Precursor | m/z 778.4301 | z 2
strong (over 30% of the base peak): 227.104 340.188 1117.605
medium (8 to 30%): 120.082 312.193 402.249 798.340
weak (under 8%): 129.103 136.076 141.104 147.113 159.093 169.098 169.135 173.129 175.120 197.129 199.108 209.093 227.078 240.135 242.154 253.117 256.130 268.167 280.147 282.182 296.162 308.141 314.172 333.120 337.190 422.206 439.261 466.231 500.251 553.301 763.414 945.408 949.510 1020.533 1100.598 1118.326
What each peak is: 1117.605: y11, 227.104: b2, 340.188: b3, 312.193: a3, 402.249: y4, 120.082: F immonium, 209.093: b2-H2O, 763.414: y7, 199.108: a2, 169.098: PA internal, 949.510: y9, 197.129: VP internal, 439.261: b4, 175.120: y1, 268.167: VPA internal, 500.251: y5-NH3, 141.104: PA-CO internal, 169.135: VP-CO internal, 256.130: PAS internal
Interpretation: [+27.9949]-TPLVPASVVFDLGGR
P(correct): 0.85
Other candidates: none found
Mods: formylation on the N-terminus | Calculated mass: 1554.8406 Da | Bond coverage: 7 of 14 | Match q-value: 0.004 | Precursor neutral mass: 1554.846 Da

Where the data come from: This one is from Arabidopsis thaliana. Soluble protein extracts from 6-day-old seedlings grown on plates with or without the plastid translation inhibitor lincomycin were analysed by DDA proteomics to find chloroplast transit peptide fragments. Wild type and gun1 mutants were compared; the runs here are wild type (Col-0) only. Experimental condition: strain: Col-0; genotype: wild type; material: seedlings (cotyledons); treatment: lincomycin; time: 6 days after sowing; extract: soluble protein fraction. The protein sample was treated with trypsin for digestion. For these measurements the instrument was Q Exactive.